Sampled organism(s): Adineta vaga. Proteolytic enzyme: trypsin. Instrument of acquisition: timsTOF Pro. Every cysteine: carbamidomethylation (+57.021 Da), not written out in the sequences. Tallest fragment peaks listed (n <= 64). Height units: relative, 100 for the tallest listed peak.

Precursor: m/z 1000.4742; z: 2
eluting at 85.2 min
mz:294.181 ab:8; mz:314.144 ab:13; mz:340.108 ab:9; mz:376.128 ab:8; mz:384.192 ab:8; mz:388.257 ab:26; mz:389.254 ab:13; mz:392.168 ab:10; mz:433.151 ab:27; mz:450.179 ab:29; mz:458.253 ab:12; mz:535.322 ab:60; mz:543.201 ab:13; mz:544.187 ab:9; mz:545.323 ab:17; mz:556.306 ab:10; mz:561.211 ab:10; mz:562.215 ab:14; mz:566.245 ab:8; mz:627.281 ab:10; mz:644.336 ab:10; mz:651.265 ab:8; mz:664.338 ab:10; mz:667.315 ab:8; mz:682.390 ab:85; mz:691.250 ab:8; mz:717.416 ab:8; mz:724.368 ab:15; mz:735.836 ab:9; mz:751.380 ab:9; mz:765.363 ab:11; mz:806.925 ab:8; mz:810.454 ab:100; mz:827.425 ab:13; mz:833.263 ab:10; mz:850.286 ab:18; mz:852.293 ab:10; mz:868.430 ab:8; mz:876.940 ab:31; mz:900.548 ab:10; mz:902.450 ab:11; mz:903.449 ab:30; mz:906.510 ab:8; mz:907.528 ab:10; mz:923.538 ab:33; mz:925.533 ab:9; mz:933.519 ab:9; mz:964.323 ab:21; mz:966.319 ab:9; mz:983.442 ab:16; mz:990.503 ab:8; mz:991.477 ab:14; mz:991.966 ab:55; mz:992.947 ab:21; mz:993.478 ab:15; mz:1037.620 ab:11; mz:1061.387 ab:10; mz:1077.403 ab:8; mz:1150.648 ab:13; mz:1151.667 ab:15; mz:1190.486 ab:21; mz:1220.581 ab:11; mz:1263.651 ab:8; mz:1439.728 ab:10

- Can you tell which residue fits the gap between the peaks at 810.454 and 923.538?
  They sit 113.084 apart, and that matches leucine or isoleucine (L/I) (residue mass 113.084).

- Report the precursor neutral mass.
  By the relation M = (m/z − 1.00728) × 2, M is 1998.934 Da.

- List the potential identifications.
  CSQGQCENLIQFFLQK (99%)

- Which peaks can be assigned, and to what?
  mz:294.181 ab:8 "n/a"; mz:314.144 ab:13 "QGQ internal"; mz:340.108 ab:9 "n/a"; mz:376.128 ab:8 "b3+"; mz:384.192 ab:8 "n/a"; mz:388.257 ab:26 "y3+"; mz:389.254 ab:13 "n/a"; mz:392.168 ab:10 "n/a"; mz:433.151 ab:27 "b4+"; mz:450.179 ab:29 "n/a"; mz:458.253 ab:12 "n/a"; mz:535.322 ab:60 "y4+"; mz:543.201 ab:13 "b5-H2O+"; mz:544.187 ab:9 "b5-NH3+"; mz:545.323 ab:17 "n/a"; mz:556.306 ab:10 "n/a"; mz:561.211 ab:10 "b5+"; mz:562.215 ab:14 "n/a"; mz:566.245 ab:8 "n/a"; mz:627.281 ab:10 "n/a"; mz:644.336 ab:10 "n/a"; mz:651.265 ab:8 "n/a"; mz:664.338 ab:10 "n/a"; mz:667.315 ab:8 "n/a"; mz:682.390 ab:85 "y5+"; mz:691.250 ab:8 "n/a"; mz:717.416 ab:8 "n/a"; mz:724.368 ab:15 "n/a"; mz:735.836 ab:9 "n/a"; mz:751.380 ab:9 "n/a"; mz:765.363 ab:11 "n/a"; mz:806.925 ab:8 "n/a"; mz:810.454 ab:100 "y6+"; mz:827.425 ab:13 "n/a"; mz:833.263 ab:10 "b7-NH3+"; mz:850.286 ab:18 "b7+"; mz:852.293 ab:10 "n/a"; mz:868.430 ab:8 "y14-NH3++"; mz:876.940 ab:31 "y14++"; mz:900.548 ab:10 "n/a"; mz:902.450 ab:11 "n/a"; mz:903.449 ab:30 "n/a"; mz:906.510 ab:8 "y7-NH3+"; mz:907.528 ab:10 "n/a"; mz:923.538 ab:33 "y7+"; mz:925.533 ab:9 "n/a"; mz:933.519 ab:9 "n/a"; mz:964.323 ab:21 "b8+"; mz:966.319 ab:9 "n/a"; mz:983.442 ab:16 "n/a"; mz:990.503 ab:8 "n/a"; mz:991.477 ab:14 "precursor-H2O++"; mz:991.966 ab:55 "precursor-NH3++"; mz:992.947 ab:21 "n/a"; mz:993.478 ab:15 "n/a"; mz:1037.620 ab:11 "n/a"; mz:1061.387 ab:10 "n/a"; mz:1077.403 ab:8 "b9+"; mz:1150.648 ab:13 "y9+"; mz:1151.667 ab:15 "n/a"; mz:1190.486 ab:21 "b10+"; mz:1220.581 ab:11 "n/a"; mz:1263.651 ab:8 "n/a"; mz:1439.728 ab:10 "y11+"